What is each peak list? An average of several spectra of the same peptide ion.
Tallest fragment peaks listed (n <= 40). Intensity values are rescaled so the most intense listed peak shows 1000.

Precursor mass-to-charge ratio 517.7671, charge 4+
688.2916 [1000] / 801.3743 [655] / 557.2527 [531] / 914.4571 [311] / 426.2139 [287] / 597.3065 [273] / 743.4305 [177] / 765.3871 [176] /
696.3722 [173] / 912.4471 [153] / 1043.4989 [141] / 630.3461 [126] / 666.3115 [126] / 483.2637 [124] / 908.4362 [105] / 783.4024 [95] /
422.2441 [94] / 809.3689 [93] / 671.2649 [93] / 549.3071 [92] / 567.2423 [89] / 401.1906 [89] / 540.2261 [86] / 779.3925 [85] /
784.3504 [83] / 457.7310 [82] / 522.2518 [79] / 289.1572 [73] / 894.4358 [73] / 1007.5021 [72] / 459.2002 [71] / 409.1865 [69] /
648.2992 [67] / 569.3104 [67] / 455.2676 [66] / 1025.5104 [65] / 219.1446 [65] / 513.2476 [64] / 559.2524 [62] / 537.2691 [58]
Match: FVVHNVSELELLMMHNR [high]
Modified residues: none
Monoisotopic mass: 2067.0394 Da
Share of listed intensity explained: 78%
Bond coverage: 12 of 16
Order not fixed by the main ion series: F1-H4, N16-R17
Fragment annotation: 289.1572 [y2 +NR] | 426.2139 [y3 +H] | 557.2527 [y4 +M] | 688.2916 [y5 +M] | 801.3743 [y6 +L] | 401.1906 [y6^2] | 914.4571 [y7 +L] | 457.7310 [y7^2] | 1043.4989 [y8 +E] | 522.2518 [y8^2] | 483.2637 [b4] | 597.3065 [b5 +N] | 696.3722 [b6 +V] | 783.4024 [b7 +S] | 912.4471 [b8 +E] | 409.1865 [y3-NH3] | 540.2261 [y4-NH3] | 671.2649 [y5-NH3] | 784.3504 [y6-NH3] | 765.3871 [b7-H2O] | 894.4358 [b8-H2O] | 219.1446 [a2] | 455.2676 [a4] | 569.3104 [a5] | 459.2002 [int SELE]

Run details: The origin of the sample is Zea mays. Fragmentation was carried out by CID.